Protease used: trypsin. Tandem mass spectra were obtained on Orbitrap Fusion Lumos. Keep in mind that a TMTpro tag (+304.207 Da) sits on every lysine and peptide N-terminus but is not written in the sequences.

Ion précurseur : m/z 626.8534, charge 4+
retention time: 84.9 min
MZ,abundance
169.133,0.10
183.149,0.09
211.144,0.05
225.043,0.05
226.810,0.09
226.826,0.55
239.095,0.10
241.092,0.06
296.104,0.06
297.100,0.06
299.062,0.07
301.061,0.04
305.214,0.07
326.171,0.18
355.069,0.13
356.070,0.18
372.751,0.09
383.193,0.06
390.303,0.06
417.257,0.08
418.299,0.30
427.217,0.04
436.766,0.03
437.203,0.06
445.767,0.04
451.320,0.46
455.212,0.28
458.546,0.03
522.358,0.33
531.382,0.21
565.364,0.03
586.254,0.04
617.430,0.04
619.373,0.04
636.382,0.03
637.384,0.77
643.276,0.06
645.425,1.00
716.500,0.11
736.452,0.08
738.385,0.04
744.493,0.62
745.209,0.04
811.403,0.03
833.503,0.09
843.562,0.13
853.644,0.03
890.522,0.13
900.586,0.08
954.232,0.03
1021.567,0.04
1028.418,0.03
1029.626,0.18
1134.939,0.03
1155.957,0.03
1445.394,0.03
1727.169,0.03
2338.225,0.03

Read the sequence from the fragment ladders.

Precursor neutral mass is 2503.384 Da (m/z 626.8534, charge state 4+).

y ions, from the C-terminus, starting at water plus a proton (19.018):
y1 451.320: +432.302 = K(+304.21)
y2 522.358: +71.038 = A
y3 637.384: +115.026 = perhaps D
y4 736.452: +99.068 = V
y5 833.503: +97.051 = P
y6 890.522: +57.019 = G
y7 1021.567: +131.045 = M
Delta mass, final y ion to intact peptide (MH+): 1482.82 = a gap of unknown composition

From the N-terminus, the b series, with one proton (1.007) as its origin:
b1 418.299: +417.292 = L/I with the terminal +304.21
b2 531.382: +113.083 = L/I
b3 645.425: +114.043 = N
b4 744.493: +99.068 = V
b5 843.562: +99.069 = V
b6 900.586: +57.024 = G
b7 1029.626: +129.040 = E

The complement of y 1021.567 lies 454.21 from b 1029.626: a gap of unknown composition

Reading, N- to C-terminus: LLNVVGE<454.21>MGPV<115.026>AK (unresolved stretches are given as masses). L stands for leucine or isoleucine, which have the same mass.

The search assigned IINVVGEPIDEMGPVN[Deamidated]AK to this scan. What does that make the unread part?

Gap 454.21 -> PIDE (454.206)
Gap 115.026 -> N[Deamidated] (115.027)
Total: 2503.385 Da calculated, 2503.384 Da from the precursor.

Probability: 99%
Peak assignments:
internal PI-CO 183.149
internal PI 211.144
tag ion 305.214
internal PID 326.171
internal VGEP 383.193
a1+ 390.303
y5++ 417.257
b1+ 418.299
y6++ 445.767
y1+ 451.320
internal EPID 455.212
y2+ 522.358
b2+ 531.382
internal PIDEM 586.254
a3+ 617.430
y3-H2O+ 619.373
y3+ 637.384
internal PIDEMG 643.276
b3+ 645.425
a4+ 716.500
y4+ 736.452
y11++ 738.385
b4+ 744.493
y5+ 833.503
b5+ 843.562
y6+ 890.522
b6+ 900.586
y7+ 1021.567
b7+ 1029.626